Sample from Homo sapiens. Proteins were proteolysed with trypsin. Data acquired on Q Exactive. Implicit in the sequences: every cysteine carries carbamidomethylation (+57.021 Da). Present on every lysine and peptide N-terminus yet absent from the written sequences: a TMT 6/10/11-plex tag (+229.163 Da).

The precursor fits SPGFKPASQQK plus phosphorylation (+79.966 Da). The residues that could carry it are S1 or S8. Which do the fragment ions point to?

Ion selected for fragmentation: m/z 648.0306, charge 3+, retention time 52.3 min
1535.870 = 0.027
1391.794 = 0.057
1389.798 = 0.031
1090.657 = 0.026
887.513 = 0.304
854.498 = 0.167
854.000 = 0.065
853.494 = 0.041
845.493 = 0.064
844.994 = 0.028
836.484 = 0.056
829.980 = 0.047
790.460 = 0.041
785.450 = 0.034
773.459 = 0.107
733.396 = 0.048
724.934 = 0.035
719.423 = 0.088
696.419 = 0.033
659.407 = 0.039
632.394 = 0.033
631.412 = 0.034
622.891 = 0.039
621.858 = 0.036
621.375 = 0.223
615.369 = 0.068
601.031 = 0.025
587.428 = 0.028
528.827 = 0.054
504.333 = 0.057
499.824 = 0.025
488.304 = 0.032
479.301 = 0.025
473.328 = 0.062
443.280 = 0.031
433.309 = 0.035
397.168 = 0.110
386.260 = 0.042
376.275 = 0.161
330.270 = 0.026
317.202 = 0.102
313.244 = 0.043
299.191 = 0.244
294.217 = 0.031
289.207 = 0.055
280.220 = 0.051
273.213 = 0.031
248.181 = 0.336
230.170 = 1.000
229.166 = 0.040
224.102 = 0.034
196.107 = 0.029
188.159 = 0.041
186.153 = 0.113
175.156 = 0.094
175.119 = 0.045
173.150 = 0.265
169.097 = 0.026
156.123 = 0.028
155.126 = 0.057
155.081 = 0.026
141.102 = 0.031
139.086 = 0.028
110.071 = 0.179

The position is S1, as in S(ph)PGFKPASQQK. When tested against b(1) at 397.168, y(10) 2+ at 773.459 and y(6) at 887.513, the placement at S1 holds and the placement at S8 does not.

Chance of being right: 99%
Peak labels:
mz,ion
230.17,whole tag
376.28,y(1)
397.17,b(1)
479.30,b(5)-H3PO4 2+
504.33,y(2)
615.37,precursor-H3PO4 3+
622.89,y(7) 2+
632.39,y(3)
659.41,int(PGFK)
696.42,y(8) 2+
719.42,y(4)
724.93,y(9) 2+
773.46,y(10) 2+
790.46,y(5)
887.51,y(6)